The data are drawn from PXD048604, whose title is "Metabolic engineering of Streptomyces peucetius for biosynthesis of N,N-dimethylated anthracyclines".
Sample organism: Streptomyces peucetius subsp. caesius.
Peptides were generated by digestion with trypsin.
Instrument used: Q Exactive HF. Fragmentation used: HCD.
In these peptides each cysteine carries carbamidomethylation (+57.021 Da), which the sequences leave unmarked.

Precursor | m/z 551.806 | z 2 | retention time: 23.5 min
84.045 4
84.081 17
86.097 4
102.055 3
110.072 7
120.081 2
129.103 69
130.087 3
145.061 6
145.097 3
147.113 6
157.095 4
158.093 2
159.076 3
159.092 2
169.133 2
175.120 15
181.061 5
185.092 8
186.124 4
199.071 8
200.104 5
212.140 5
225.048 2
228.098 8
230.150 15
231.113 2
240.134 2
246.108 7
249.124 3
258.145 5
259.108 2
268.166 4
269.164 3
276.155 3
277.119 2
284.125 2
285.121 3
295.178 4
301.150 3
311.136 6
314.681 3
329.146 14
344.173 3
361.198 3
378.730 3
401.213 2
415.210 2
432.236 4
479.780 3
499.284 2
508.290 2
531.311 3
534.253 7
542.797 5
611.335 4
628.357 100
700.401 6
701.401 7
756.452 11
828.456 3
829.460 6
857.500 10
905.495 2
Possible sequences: {"SGTTKPVAWR": "confident"}
Mods: none
Cleavages seen: 8 of 9
Neutral mass: 1101.597 Da
Order taken from the database: P6-V7
Fragment annotation:
84.081 K-NH3 immonium
145.061 b2
158.093 y1-NH3
159.076 internal-GT
159.092 W immonium
175.120 y1
212.140 internal-TK-H2O
228.098 b3-H2O
230.150 internal-TK
246.108 b3
268.166 internal-PVA
314.681 y5 2+
329.146 b4-H2O
344.173 y2-NH3
361.198 y2
378.730 y6 2+
415.210 y3-NH3
432.236 y3
479.780 y8 2+
499.284 y9-H2O 2+
508.290 y9 2+
542.797 precursor-H2O 2+
611.335 y5-NH3
628.357 y5
756.452 y6
857.500 y7